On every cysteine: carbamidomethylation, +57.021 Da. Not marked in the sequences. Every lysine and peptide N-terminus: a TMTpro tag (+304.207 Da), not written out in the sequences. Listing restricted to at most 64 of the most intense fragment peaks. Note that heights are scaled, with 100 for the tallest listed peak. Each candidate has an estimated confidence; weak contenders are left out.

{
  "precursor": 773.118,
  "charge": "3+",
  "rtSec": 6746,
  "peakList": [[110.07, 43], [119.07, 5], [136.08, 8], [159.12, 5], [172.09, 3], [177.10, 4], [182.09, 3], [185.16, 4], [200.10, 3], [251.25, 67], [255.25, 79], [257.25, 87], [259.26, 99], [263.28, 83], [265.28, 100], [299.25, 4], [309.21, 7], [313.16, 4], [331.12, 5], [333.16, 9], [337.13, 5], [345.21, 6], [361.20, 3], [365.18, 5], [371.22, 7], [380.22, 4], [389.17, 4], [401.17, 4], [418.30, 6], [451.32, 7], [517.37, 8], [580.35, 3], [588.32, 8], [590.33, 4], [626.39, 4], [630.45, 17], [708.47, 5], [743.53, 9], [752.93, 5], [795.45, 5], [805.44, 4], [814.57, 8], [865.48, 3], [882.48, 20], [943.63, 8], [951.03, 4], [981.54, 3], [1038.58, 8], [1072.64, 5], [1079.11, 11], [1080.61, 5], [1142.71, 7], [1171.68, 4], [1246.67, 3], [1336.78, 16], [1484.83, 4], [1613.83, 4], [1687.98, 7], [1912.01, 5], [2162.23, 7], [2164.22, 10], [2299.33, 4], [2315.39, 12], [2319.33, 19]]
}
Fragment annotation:
y1	451.32
y2	580.35
y4	795.45
y5	882.48
y6	981.54
y7	1038.58
y8++	588.32
y9	1246.67
b1	418.30
b2	517.37
b3	630.45
b4	743.53
b5	814.57
b6	943.63
b8	1142.71
b10	1336.78
Imm-H	110.07
Top hit: LVLLAEQAHGVSSQEK - very strong, 99%
Formula: C90[13C]14H175N23[15N]4O31
Share of listed intensity explained: 20%
Bonds covered: 14 of 15
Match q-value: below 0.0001
Residues the ladder does not order: S13-Q14

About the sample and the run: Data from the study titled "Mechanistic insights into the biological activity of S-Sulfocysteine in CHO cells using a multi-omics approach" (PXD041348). Organism(s): Cricetulus griseus. Conditions of this sample: run type: fraction series; strain: CHO-K1 GS; material: cells; extract: tryptic peptides, high pH reversed-phase fraction; fraction: fraction 3. Proteolytic enzyme: trypsin. The measurements were made on timsTOF Pro.